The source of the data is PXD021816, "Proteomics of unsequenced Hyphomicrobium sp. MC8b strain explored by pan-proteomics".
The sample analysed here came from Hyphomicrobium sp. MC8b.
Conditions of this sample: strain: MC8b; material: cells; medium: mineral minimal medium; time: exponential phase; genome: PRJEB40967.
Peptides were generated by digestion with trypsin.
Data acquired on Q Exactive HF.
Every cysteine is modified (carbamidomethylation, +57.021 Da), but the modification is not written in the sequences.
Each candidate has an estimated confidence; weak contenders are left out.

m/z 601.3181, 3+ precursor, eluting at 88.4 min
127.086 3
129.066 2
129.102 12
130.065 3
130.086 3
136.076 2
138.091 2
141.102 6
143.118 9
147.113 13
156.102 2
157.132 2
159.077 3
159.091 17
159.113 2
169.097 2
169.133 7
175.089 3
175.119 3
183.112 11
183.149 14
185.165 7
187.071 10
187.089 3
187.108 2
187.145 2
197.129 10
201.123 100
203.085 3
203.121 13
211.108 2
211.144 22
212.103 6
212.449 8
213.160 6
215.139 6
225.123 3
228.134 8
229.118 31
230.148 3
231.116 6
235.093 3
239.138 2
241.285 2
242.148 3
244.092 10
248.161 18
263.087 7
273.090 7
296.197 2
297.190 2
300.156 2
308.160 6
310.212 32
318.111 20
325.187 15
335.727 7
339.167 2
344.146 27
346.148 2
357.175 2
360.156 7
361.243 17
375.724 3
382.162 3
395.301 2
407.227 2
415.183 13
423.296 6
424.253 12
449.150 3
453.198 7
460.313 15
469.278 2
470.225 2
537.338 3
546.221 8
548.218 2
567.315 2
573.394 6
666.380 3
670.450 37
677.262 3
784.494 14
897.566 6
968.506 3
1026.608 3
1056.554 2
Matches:
1. DLDAMMVEINPLVITK (0.99)
Modifications: none; Formula: C79H136N18O25S2; Share of listed intensity explained: 78%; Bonds covered: 14 of 15; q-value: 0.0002; Neutral mass: 1800.932 Da; Order not fixed by the main ion series: D1-L2
Ions assigned: 147.113 -> y1 | 248.161 -> y2 | 361.243 -> y3 | 460.313 -> y4 | 573.394 -> y5 | 670.450 -> y6 | 335.727 -> y6++ | 784.494 -> y7 | 897.566 -> y8 | 1026.608 -> y9 | 229.118 -> b2 | 344.146 -> b3 | 415.183 -> b4 | 546.221 -> b5 | 677.262 -> b6 | 129.102 -> y1-H2O | 130.086 -> y1-NH3 | 230.148 -> y2-H2O | 211.108 -> b2-H2O | 201.123 -> a2 | 159.077 -> DA-CO internal | 175.089 -> AM-CO internal | 183.149 -> PL-CO internal | 185.165 -> LV-CO internal | 187.071 -> DA internal | 187.145 -> IT-CO internal | 197.129 -> IT-H2O internal | 203.085 -> AM internal | 203.121 -> MV-CO internal | 211.144 -> PL internal | 212.103 -> NP internal | 213.160 -> LV internal | 215.139 -> IT internal | 228.134 -> IN internal | 231.116 -> MV internal | 235.093 -> MM-CO internal | 263.087 -> MM internal | 300.156 -> LDA internal | 310.212 -> PLV internal | 318.111 -> DAM internal | 325.187 -> INP internal | 339.167 -> EIN-H2O internal | 357.175 -> EIN internal | 360.156 -> MVE internal | 423.296 -> PLVI internal | 424.253 -> NPLV internal | 449.150 -> DAMM internal